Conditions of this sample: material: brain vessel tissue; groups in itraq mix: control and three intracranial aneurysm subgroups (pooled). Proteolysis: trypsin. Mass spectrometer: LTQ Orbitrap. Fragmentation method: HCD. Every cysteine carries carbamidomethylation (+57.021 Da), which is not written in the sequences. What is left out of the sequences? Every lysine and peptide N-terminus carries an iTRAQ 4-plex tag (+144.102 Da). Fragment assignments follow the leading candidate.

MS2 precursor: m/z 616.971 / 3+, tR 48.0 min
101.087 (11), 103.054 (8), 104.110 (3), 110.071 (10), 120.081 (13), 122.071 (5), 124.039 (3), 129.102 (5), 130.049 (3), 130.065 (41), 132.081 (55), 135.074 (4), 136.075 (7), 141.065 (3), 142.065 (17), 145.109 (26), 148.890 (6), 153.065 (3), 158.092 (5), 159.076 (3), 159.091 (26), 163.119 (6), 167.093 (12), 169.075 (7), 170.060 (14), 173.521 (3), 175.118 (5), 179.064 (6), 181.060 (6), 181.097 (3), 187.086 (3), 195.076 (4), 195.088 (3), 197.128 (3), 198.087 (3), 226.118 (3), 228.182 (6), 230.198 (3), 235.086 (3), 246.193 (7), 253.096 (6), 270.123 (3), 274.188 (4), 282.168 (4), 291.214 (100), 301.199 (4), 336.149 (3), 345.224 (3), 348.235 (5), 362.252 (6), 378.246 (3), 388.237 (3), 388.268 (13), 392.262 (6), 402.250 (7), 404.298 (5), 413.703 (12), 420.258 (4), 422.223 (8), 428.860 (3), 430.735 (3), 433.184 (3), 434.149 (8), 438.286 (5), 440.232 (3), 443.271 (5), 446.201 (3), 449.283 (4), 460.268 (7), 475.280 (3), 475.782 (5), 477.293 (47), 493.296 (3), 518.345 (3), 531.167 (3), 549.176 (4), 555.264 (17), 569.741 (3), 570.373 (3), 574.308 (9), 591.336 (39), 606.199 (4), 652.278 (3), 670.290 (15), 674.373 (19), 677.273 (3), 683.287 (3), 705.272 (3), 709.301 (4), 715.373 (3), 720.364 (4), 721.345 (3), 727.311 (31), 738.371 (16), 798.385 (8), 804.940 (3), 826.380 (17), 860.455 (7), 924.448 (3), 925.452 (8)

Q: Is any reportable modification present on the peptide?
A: Yes. On the peptide: oxidation on M10.

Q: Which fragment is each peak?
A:
Imm-H: 110.071
int GT-H2O: 141.065
cleaved tag: 145.109
int GT: 159.076
Imm-W: 159.091
y1-NH3: 274.188
b1: 282.168
y1: 291.214
b3-H2O: 422.223
b3: 440.232
y2-NH3: 460.268
y2: 477.293
b4: 555.264
y3-NH3: 574.308
y3: 591.336
b5-H2O: 652.278
b5: 670.290
y4-CH4SO: 674.373
b6-H2O: 709.301
y4-H2O: 720.364
y4-NH3: 721.345
b6: 727.311
y4: 738.371
a7: 798.385
b7: 826.380
y5-CH4SO: 860.455
y5: 924.448
b8: 925.452

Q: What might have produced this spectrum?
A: HGTDDGVVWM[Oxidation]NWK
Estimated probability: 99%

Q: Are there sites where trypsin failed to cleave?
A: There are none.

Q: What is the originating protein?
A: Fibrinogen beta chain (FGB, P02675), residues 459 to 471.

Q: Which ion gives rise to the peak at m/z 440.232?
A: That peak, m/z 440.232, is b3: the first 3 residues (HGT), charge 1+.

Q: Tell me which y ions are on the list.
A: y1, y2, y3, y4 and y5.